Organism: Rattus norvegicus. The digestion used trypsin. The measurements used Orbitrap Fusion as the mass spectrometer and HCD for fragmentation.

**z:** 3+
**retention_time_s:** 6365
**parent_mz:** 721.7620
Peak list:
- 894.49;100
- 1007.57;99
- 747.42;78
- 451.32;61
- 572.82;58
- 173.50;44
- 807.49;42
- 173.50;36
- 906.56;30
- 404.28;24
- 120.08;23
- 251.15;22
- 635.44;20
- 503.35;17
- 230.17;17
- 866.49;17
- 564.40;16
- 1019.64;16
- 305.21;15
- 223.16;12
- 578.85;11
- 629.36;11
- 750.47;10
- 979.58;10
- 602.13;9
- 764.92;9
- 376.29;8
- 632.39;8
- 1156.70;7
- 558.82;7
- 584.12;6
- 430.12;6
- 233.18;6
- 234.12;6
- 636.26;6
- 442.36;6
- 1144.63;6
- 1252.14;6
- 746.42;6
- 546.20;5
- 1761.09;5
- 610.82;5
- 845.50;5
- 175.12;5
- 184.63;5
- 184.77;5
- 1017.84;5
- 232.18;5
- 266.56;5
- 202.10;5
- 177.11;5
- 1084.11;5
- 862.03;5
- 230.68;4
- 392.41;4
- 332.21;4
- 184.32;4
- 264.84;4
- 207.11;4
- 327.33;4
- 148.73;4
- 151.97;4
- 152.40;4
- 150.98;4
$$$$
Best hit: [+304.2071]-VVEDFIHLVGDALK[+304.2071]
Est. probability: 0.99
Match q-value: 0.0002
Protein: Adhesion G protein-coupled receptor B2 (Adgrb2, D3ZN99)
Protein positions: 687-700
Species: Rattus norvegicus
Observed mass: 2162.264 Da
Explained peaks: 120.08 immonium F, 223.16 internal IH-CO, 251.15 internal IH, 305.21 whole tag, 376.29 a1, 404.28 b1, 451.32 y1, 503.35 b2, 564.40 y2, 572.82 b7^2, 578.85 y8^2, 629.36 b8^2, 632.39 b3, 635.44 y3, 747.42 b4, 750.47 y4, 764.92 b11^2, 807.49 y5, 866.49 a5, 894.49 b5, 906.56 y6, 979.58 a6, 1007.57 b6, 1019.64 y7, 1144.63 b7, 1156.70 y8